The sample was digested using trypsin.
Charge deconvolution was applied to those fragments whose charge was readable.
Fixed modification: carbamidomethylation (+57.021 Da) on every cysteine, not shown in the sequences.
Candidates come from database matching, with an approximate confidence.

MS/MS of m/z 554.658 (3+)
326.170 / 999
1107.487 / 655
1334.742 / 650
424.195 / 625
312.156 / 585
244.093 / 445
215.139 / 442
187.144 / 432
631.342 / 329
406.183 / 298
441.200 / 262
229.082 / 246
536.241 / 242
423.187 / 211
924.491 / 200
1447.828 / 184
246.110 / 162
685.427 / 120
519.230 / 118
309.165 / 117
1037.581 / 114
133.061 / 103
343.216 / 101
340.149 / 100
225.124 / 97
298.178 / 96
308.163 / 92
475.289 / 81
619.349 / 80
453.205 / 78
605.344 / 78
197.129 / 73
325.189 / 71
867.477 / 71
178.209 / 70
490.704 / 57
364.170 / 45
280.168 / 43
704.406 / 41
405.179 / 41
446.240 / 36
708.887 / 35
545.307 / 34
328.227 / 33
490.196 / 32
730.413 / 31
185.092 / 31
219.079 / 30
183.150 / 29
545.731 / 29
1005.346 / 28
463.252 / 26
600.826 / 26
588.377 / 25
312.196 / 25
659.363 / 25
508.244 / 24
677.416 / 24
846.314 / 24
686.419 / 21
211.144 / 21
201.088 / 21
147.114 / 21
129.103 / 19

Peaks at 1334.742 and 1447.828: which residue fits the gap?
A gap of 113.086 fits leucine or isoleucine (L/I), residue mass 113.084.

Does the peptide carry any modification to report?
None.

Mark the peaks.
y1 = 147.11; y5 = 463.25; y7 = 631.34; y8 = 730.41; y9 = 867.48; y10 = 924.49; y11 = 1037.58; y13²⁺ = 619.35; y14 = 1334.74; y15 = 1447.83; b2 = 215.14; b3 = 328.23; y1-H2O = 129.10; y14-NH3²⁺ = 659.36; b2-H2O = 197.13; a2 = 187.14; internal-LPS-H2O = 280.17; internal-LPS = 298.18; internal-VPAG = 325.19; internal-PSILGH = 605.34

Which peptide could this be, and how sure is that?
TLLPSILGHVPAGASTK [99%]

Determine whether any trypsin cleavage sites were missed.
No, none.

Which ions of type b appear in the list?
b2 and b3.